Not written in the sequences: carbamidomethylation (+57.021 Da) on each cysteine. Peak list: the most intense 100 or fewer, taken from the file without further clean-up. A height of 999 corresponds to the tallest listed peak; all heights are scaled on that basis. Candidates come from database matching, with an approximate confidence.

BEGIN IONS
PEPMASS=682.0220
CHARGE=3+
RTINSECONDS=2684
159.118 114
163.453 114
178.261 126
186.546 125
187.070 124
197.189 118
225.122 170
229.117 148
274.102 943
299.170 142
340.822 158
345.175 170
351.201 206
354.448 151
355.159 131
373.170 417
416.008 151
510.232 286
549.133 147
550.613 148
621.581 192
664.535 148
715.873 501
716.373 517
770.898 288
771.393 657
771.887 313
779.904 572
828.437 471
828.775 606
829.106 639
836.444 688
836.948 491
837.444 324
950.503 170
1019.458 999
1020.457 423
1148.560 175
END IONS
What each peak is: 351.201 is y3; 1019.458 is y9; 510.232 is y9++; 715.873 is y13++; 779.904 is y14++; 836.444 is y15++; 950.503 is y17++; 274.102 is b3; 373.170 is b4; 770.898 is y14-H2O++; 771.393 is y14-NH3++; 355.159 is b4-H2O; 345.175 is a4; 187.070 is GE internal; 229.117 is EV internal; 299.170 is LQG internal; 716.373 is y13++ isotope; 836.948 is y15++ isotope; 837.444 is y15++ 2nd isotope; 1020.457 is y9 isotope
Peptide candidates:
1) SGEVLQGLLKPNECPAFGK: 90%
PTMs: only the fixed ones | From protein: Hydrogenase expression/formation protein HypD (MSMEI_2218, I7FIS4) | Residues: 315-333 | Observed mass: 2043.044 Da | Order not fixed by the main ion series: S1-G2, G7-K10, P11-A16, F17-K19

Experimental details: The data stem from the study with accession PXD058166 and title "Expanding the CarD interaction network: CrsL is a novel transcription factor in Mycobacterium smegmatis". The analysed material came from Mycolicibacterium smegmatis. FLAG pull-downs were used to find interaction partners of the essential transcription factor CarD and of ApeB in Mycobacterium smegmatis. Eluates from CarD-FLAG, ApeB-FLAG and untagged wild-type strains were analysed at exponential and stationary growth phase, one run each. Sample details: material: cells; genotype: wild type (untagged); time: stationary phase (24 h); medium: Middlebrook 7H9 with 0.2% glycerol and 0.05% Tween 80; extract: anti-FLAG immunoprecipitation eluate. Digestion: trypsin. The measurements used Orbitrap Fusion Lumos as the mass spectrometer and HCD for fragmentation.